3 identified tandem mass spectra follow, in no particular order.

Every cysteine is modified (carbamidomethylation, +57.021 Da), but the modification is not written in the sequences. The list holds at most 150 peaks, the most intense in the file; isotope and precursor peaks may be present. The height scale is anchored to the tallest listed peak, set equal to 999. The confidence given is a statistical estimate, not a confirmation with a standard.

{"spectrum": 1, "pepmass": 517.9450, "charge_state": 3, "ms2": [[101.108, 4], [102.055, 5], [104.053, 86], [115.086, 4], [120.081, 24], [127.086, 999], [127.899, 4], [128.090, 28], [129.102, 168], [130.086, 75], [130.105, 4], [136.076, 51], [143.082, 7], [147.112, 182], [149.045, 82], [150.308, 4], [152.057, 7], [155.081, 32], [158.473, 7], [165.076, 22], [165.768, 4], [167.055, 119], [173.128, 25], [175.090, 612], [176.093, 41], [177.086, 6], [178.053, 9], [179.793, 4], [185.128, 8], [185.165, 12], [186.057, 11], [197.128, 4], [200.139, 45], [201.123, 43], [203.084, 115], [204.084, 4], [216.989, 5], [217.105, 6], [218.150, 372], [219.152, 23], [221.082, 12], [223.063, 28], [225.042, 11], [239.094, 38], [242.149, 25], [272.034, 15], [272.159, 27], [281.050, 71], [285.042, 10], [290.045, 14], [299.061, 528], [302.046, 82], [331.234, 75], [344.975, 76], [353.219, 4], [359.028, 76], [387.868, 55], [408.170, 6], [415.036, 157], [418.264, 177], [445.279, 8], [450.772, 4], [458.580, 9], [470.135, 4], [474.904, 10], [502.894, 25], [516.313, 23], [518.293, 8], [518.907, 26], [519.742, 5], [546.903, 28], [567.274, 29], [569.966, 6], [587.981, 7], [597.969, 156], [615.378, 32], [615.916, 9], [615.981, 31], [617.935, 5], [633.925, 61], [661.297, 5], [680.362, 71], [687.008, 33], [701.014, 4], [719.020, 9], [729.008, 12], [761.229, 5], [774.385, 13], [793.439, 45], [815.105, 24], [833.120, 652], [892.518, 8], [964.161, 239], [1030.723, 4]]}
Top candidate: DSGIKCIYVAIGQK
Match confidence: 90%
Close rivals: nothing close
Taxon: Escherichia coli
Annotated peaks: [(147.112, "y1"), (445.279, "y4"), (516.313, "y5"), (615.378, "y6"), (661.297, "b6"), (774.385, "b7"), (129.102, "y1-H2O"), (130.086, "y1-NH3"), (101.108, "K immonium"), (136.076, "Y immonium"), (130.105, "y1-H2O isotope")]

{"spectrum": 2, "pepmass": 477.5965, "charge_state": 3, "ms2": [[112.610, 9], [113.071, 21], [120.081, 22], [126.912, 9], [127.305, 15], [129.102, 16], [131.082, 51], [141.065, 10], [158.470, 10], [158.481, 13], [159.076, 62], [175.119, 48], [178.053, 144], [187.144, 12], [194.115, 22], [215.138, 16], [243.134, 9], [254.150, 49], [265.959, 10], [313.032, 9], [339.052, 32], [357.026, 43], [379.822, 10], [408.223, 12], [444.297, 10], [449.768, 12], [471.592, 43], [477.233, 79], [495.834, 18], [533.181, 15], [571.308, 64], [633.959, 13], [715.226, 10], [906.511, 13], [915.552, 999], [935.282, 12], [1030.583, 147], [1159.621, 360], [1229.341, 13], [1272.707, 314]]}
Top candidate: GTLEDPNLFIRR
Match confidence: 90%
Close rivals: nothing close
Taxon: Escherichia coli
Annotated peaks: [(175.119, "y1"), (915.552, "y7"), (1030.583, "y8"), (1159.621, "y9"), (1272.707, "y10"), (159.076, "b2"), (449.768, "y7-NH3^2"), (571.308, "y9-H2O^2"), (141.065, "b2-H2O"), (254.150, "b3-H2O"), (131.082, "a2"), (471.592, "precursor-H2O^3"), (187.144, "int. TL-CO"), (215.138, "int. TL"), (243.134, "int. LE"), (120.081, "F immonium")]

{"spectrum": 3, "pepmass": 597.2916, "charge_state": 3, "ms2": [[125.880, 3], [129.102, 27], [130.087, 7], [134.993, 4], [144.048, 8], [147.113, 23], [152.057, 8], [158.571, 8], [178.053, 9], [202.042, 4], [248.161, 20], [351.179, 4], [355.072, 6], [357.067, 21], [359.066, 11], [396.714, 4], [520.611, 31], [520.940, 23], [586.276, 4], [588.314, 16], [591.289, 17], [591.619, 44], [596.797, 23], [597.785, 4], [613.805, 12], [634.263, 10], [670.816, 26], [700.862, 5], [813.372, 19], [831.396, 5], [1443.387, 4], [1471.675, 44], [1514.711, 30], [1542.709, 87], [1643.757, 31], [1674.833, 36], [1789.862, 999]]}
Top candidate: DDAARANQRLDNMATK
Match confidence: 90%
Close rivals: nothing close
Taxon: Escherichia coli
Annotated peaks: [(147.113, "y1"), (248.161, "y2"), (520.611, "y14^3"), (1674.833, "y15"), (670.816, "b12^2"), (1471.675, "b13"), (1542.709, "b14"), (1643.757, "b15"), (129.102, "y1-H2O"), (130.087, "y1-NH3"), (700.862, "y12-NH3^2"), (813.372, "b15-H2O^2"), (1514.711, "a14"), (591.289, "precursor-H2O^3"), (591.619, "precursor-NH3^3"), (1789.862, "precursor")]

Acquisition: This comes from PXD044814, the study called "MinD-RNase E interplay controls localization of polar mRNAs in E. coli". Organism of origin: Escherichia coli. Proteins were proteolysed with trypsin. Spectrometer: Q Exactive Plus. Fragments with a clear isotope pattern were recalculated as singly charged ions.